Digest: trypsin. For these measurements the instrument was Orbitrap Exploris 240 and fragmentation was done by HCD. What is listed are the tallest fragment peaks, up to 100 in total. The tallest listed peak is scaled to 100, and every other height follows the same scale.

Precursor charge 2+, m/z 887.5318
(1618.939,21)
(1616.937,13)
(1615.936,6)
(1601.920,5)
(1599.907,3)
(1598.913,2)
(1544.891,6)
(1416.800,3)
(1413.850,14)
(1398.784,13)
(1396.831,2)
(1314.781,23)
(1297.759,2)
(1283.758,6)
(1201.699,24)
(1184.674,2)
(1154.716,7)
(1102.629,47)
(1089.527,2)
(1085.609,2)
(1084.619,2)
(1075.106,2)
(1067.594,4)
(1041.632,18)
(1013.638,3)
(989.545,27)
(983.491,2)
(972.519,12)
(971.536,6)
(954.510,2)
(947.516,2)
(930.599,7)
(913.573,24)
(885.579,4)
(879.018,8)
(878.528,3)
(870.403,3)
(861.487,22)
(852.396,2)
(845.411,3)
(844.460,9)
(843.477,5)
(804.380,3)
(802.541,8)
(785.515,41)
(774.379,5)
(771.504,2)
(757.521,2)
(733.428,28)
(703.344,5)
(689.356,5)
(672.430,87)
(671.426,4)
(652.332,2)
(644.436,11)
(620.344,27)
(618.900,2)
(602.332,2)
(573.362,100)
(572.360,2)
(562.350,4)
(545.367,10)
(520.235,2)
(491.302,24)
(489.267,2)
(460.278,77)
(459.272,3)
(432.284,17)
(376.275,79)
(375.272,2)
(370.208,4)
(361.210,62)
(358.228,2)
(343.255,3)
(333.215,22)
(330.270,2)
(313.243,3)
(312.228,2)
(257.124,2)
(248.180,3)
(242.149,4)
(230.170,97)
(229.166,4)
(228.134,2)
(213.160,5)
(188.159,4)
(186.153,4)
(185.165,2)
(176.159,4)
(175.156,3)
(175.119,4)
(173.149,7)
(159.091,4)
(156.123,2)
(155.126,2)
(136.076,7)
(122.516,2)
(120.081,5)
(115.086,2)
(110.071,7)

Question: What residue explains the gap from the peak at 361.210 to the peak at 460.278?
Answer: Taking the difference yields 99.068, in agreement with valine (V), residue mass 99.068.

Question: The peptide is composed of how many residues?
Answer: The peptide is 11 residues long.

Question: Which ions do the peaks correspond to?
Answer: 573.362 -> b3, 230.170 -> whole tag, 672.430 -> b4, 376.275 -> y1, 460.278 -> b2, 361.210 -> b1, 1102.629 -> y7, 785.515 -> b5, 733.428 -> y4, 989.545 -> y6, 620.344 -> y3, 913.573 -> b6, 491.302 -> y2, 1201.699 -> y8, 1314.781 -> y9, 861.487 -> y5, 333.215 -> a1, 1041.632 -> b7, 432.284 -> a2, 1413.850 -> y10, 1398.784 -> b10, 972.519 -> y6-NH3, 644.436 -> a4, 545.367 -> a3, 844.460 -> y5-NH3, 879.018 -> parent-NH3++, 1154.716 -> b8, 1283.758 -> b9, 971.536 -> y6-H2O, 843.477 -> y5-H2O, 213.160 -> internal VL, 370.208 -> internal LQQ, 885.579 -> a6, 242.149 -> internal LQ, 878.528 -> parent-H2O++, 1013.638 -> a7, 1184.674 -> y8-NH3, 257.124 -> internal QQ, 602.332 -> y3-H2O, 1085.609 -> y7-NH3, 757.521 -> a5, 312.228 -> internal VLV, 185.165 -> internal VL-CO, 1396.831 -> y10-NH3, 1084.619 -> y7-H2O, 1297.759 -> y9-NH3

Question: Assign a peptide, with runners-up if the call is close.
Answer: [TMT6plex]-MVLVLQQLEDK[TMT6plex] [99%]

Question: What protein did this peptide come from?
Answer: Glutathione S-transferase theta-2 (Gstt2, Q61133), residues 139 to 149.

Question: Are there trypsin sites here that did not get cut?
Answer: Zero.